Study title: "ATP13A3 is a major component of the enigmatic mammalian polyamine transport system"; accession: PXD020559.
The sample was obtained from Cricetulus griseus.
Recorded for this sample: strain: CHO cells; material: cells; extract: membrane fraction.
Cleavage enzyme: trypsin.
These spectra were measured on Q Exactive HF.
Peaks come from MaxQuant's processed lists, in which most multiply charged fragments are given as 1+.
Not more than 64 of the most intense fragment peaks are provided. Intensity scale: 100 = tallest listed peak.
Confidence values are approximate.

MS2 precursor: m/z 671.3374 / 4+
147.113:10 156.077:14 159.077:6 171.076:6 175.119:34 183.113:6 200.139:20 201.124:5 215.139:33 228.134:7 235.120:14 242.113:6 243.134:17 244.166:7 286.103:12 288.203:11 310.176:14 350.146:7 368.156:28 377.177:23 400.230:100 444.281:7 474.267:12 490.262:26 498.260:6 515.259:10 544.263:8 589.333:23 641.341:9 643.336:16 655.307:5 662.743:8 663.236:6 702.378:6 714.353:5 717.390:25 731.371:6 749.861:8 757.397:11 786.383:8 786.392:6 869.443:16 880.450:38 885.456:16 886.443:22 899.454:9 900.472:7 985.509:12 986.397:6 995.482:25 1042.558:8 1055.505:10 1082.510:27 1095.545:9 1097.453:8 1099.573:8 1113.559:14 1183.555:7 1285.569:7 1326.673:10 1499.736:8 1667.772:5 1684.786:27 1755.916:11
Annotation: 175.119 [y1]; 215.139 [a2]; 243.134 [b2]; 400.230 [y3]; 515.259 [y4]; 544.263 [internal-PHHTA]; 749.861 [y13++]; 757.397 [y6]; 786.392 [b7]; 885.456 [b8]; 886.443 [y7]; 899.454 [y16++]; 985.509 [y8]; 1095.545 [y9-H2O]; 1113.559 [y9]; 1326.673 [y11]; 1667.772 [y15-NH3]; 1684.786 [y15]
Peptide candidates:
1. IEPHHTAVLGEGDNVQVENKDPQR (99%)
Modified residues: none
Calculated mass: 2681.3158 Da
Matched intensity: 39%
Protein's organism: Cricetulus griseus
Order not shown by the fragments: I1-E2, P3-A7, G10-E11, G12-D13, N14-V15, N19-K20, P22-Q23